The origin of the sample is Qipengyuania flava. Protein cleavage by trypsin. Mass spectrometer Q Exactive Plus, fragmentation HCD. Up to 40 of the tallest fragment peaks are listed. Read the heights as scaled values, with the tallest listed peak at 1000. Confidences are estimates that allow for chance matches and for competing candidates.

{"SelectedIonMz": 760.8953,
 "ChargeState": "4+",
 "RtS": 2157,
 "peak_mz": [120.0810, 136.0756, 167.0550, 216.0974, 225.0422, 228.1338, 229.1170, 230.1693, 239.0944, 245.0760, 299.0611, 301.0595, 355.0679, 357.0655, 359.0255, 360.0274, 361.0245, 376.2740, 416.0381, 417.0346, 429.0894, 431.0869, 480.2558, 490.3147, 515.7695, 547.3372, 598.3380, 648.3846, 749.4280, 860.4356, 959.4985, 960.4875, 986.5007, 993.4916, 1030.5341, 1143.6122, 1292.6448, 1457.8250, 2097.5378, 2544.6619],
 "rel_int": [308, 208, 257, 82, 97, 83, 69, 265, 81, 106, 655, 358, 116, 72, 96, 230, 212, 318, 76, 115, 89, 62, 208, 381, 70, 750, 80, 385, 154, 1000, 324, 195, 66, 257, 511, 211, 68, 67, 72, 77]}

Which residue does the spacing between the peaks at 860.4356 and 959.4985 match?
The difference is 99.0629, which corresponds to valine (V), residue mass 99.0684.

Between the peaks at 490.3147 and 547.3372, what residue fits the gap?
That is a gap of 57.0225, so it matches glycine (G) (residue mass 57.0215).

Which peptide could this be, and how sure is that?
(tmt)-PVDGFDVALNYTNIDAIDETTGNK(tmt) (confident, 99%)

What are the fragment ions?
ion	m/z
y1	376.2740
y2	490.3147
y3	547.3372
y4	648.3846
y5	749.4280
y7	993.4916
y10	1292.6448
b4	598.3380
b6	860.4356
b7	959.4985
b8	1030.5341
b9	1143.6122
internal TN	216.0974
internal LN	228.1338
internal ID	229.1170
internal DE	245.0760
imm. F	120.0810
imm. Y	136.0756
tag ion	230.1693

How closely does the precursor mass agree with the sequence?
Computed m/z 760.8933, giving +2.6 ppm error.